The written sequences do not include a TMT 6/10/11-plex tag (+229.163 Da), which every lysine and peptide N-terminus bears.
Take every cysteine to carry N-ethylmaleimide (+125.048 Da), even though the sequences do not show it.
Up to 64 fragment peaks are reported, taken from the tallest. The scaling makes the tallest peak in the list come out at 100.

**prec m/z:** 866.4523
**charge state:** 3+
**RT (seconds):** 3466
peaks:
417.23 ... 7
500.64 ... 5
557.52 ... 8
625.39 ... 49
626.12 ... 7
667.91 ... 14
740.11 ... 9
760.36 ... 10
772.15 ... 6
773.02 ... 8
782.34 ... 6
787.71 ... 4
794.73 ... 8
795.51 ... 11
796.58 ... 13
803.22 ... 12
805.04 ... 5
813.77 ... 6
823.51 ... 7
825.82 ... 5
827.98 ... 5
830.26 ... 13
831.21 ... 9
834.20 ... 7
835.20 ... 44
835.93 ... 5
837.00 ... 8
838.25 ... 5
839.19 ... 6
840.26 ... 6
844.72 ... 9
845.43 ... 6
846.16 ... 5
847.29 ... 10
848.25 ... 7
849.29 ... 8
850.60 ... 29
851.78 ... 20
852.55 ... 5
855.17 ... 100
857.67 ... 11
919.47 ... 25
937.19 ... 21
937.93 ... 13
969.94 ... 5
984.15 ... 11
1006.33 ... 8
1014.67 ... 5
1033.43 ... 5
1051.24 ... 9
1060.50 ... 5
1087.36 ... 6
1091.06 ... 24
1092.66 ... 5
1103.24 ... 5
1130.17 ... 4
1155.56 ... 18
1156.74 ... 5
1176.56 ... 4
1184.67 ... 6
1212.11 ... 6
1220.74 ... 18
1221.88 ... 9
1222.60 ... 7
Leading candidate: INKGEYGNSGIMDEVDELR (confident)
Elemental formula: C105[13C]8H183N27[15N]2O38S; Intensity explained: 37%; Backbone bonds with an ion: 10 of 18; Residues the ladder does not order: I1-G7, M12-D13, V15-D16
Annotated peaks:
- 855.17: y15-H2O++
- 919.47: b13++
- 1091.06: b16++
- 1155.56: b17++
- 1220.74: b7
- 667.91: b8++
- 796.58: b11++ or b3-H2O
- 984.15: b14++
- 760.36: y6
- 740.11: b10++
- 1221.88: b7 isotope
- 1006.33: y8
- 417.23: y3
- 1212.11: b18++
- 1176.56: y10

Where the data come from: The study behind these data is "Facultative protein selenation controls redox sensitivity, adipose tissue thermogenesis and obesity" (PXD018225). Taxon: Mus musculus. The proteins underwent trypsin digestion. The mass spectrometer used was LTQ Orbitrap Velos, with CID as the fragmentation method. Expect fragment mass errors of up to 0.5 m/z.